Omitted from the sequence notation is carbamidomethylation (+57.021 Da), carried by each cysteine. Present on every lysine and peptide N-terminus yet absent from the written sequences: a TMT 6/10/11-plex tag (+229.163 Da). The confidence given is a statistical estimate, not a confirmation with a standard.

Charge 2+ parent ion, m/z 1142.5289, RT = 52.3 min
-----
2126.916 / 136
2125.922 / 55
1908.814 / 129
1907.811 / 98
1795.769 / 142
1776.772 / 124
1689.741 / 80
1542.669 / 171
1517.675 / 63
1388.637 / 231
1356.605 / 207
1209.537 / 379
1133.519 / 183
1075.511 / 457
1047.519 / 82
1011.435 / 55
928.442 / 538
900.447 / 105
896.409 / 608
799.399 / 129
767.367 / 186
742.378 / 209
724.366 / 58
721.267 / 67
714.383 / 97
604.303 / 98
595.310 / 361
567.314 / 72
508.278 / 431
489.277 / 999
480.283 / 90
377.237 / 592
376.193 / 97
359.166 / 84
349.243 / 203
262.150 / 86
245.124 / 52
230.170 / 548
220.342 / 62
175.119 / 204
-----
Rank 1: FMSFGEFPTDEYDLNSR, probability 99%
Precursor error: +3.3 ppm; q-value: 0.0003; Protein match: Periplasmic [NiFe] hydrogenase large subunit (DQK91_07035, A0A6P1ZIP9); Residues: 283-299; Termini: one end was not made by the enzyme; Stretches of unproven order: P8-T9
Peak labels: y1 175.119 | y2 262.150 | y3 376.193 | y4 489.277 | y5 604.303 | y6 767.367 | y7 896.409 | y8 1011.435 | y10 1209.537 | y11 1356.605 | y13 1542.669 | y14 1689.741 | y15 1776.772 | y16 1907.811 | b1 377.237 | b2 508.278 | b3 595.310 | b4 742.378 | b5 799.399 | b6 928.442 | b7 1075.511 | b10 1388.637 | b11 1517.675 | b13 1795.769 | y2-NH3 245.124 | y3-NH3 359.166 | b4-H2O 724.366 | a1 349.243 | a2 480.283 | a3 567.314 | a4 714.383 | a6 900.447 | a7 1047.519 | prec-H2O²⁺ 1133.519 | PTDEYD internal 721.267 | intact tag 230.170 | y16+i 1908.814

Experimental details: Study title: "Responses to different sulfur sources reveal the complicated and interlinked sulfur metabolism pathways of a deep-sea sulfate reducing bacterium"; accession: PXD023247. Sample origin: Oceanidesulfovibrio marinus. Cells lysed by sonication in 8 M urea; reduced, alkylated, trypsin digested; TMT labelled, pooled; high-pH reverse-phase fractionation; nanoLC-MS/MS on Q Exactive Plus, NSI positive mode, data-dependent acquisition. Experimental condition: run type: fraction series; strain: CS1; material: cells. Proteolytic enzyme: trypsin. Instrument = Q Exactive Plus; fragmentation = HCD.